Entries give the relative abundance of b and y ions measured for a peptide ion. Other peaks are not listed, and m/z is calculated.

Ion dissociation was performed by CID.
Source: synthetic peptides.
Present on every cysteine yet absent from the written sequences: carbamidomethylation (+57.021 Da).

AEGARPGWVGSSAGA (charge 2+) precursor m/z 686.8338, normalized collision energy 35
201.087 1 b2
218.114 2 y3
258.108 3 b3
305.146 5 y4
320.164 1 b7 2+
329.146 3 b4
392.178 3 y5
413.204 3 b8 2+
449.199 17 y6
462.738 2 b9 2+
485.247 62 b5
491.249 2 b10 2+
534.765 7 b11 2+
548.267 37 y7
558.283 3 y12 2+
578.281 22 b12 2+
582.299 6 b6
586.794 21 y13 2+
613.799 100 b13 2+
639.321 7 b7
642.310 64 b14 2+
651.315 17 y14 2+
734.347 2 y8
791.368 1 y9
825.400 50 b8
888.421 62 y10
924.469 52 b9
981.490 12 b10
1044.522 9 y11
1068.522 18 b11
1115.559 2 y12
1155.554 12 b12
1172.581 6 y13
1226.591 4 b13
1283.613 1 b14

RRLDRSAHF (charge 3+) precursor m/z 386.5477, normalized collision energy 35
157.108 3 b2 2+
166.086 19 y1
213.650 2 b3 2+
231.111 1 y4 2+
271.164 38 b4 2+
303.145 4 y2
309.161 25 y5 2+
313.210 5 b2
349.214 11 b5 2+
366.675 25 y6 2+
374.182 3 y3
392.730 2 b6 2+
423.217 1 y7 2+
426.294 1 b3
428.249 25 b7 2+
461.214 6 y4
496.778 100 b8 2+
501.267 2 y8 2+
541.320 9 b4
617.315 10 y5
697.422 1 b5
732.342 1 y6
845.426 1 y7
855.491 1 b7

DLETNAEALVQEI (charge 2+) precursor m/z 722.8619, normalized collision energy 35
229.118 4 b2
261.145 6 y2
358.161 7 b3
389.203 42 y3
459.209 4 b4
488.271 56 y4
573.251 7 b5
601.356 38 y5
644.289 34 b6
672.393 49 y6
773.331 35 b7
801.435 36 y7
844.368 34 b8
872.472 15 y8
957.452 96 b9
986.515 7 y9
1056.521 100 b10
1087.563 10 y10
1184.579 22 b11
1216.606 1 y11
1313.622 10 b12

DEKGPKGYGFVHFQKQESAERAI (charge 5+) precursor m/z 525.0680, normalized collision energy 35
180.124 1 y3 2+
187.090 6 b3 2+
203.139 4 y2
219.118 3 b6 3+
238.126 1 b7 3+
245.077 15 b2
264.127 2 b5 2+
280.164 4 y5 2+
292.480 4 b8 3+
311.487 12 b9 3+
328.174 14 b6 2+
344.521 3 y9 3+
356.685 4 b7 2+
359.240 25 y3
360.510 21 b10 3+
373.172 4 b3
387.207 6 y10 3+
388.201 4 y7 2+
393.533 6 b11 3+
430.193 18 b4
436.230 11 y11 3+
438.217 7 b8 2+
439.219 36 b12 3+
452.230 17 y8 2+
481.916 98 y12 3+
488.242 100 b13 3+
488.283 100 y4
516.278 24 y9 2+
527.246 3 b5
530.928 18 b14 3+
540.261 13 b10 2+
559.320 58 y5
573.626 20 b15 3+
580.307 23 y10 2+
589.796 28 b11 2+
616.313 34 b16 3+
637.323 26 y16 3+
646.352 64 y6
653.841 61 y11 2+
655.341 25 b6
658.325 38 b12 2+
659.327 18 b17 3+
688.338 9 b18 3+
712.362 9 b7
722.371 62 y12 2+
731.380 9 y19 3+
731.859 13 b13 2+
750.387 14 y20 3+
775.394 26 y7
795.889 20 b14 2+
807.065 6 b21 3+
830.744 1 b22 3+
836.099 5 y22 3+
845.439 4 y14 2+
873.950 10 y15 2+
875.426 5 b8
903.453 9 y8
932.447 1 b9
955.481 1 y16 2+
983.992 1 y17 2+
988.487 1 b17 2+
1031.548 3 y9
1048.040 1 y18 2+
1067.521 1 b19 2+
1079.516 2 b10
1159.607 1 y10
1178.584 1 b11
1210.093 1 b21 2+
1315.643 1 b12